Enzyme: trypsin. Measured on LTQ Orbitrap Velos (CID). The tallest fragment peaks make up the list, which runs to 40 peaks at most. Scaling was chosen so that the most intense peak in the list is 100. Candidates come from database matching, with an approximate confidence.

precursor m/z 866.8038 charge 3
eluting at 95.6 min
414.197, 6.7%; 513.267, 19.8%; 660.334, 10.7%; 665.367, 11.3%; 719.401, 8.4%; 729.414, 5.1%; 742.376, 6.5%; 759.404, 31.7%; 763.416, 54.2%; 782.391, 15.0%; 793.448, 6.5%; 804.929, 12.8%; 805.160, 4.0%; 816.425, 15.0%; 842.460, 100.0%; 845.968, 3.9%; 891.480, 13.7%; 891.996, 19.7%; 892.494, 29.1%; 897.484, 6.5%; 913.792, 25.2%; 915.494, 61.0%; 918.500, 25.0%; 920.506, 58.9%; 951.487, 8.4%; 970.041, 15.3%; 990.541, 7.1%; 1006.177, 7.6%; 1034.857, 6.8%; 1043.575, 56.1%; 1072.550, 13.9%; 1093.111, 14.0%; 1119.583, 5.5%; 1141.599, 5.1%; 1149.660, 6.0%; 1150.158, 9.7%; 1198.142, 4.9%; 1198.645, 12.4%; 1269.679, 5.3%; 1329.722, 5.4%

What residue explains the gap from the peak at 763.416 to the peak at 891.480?
A difference of 128.064 is observed; it matches glutamine (Q), residue mass 128.059.

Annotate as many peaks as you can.
414.20: b4+
513.27: b5+
660.33: b6+
665.37: y12++
729.41: y13++
742.38: b7-NH3+
759.40: b7+
763.42: y7+
804.93: b15++
816.43: b8+
842.46: y15++
891.48: y8+
892.00: y16++
892.49: y16++ isotope
897.48: b9-H2O+
915.49: b9+
918.50: b17++
920.51: y17++
970.04: y18++
990.54: y9+
1043.58: y19++
1093.11: y20++
1119.58: y10+
1141.60: b11+
1149.66: y21++
1150.16: y21++ isotope
1198.14: b22++
1198.65: b22++ isotope
1269.68: b12+
1329.72: y12+

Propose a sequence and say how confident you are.
1. DGQLVFVGVPEKPIEVQPFAMIGK (99%)

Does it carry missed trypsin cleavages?
No.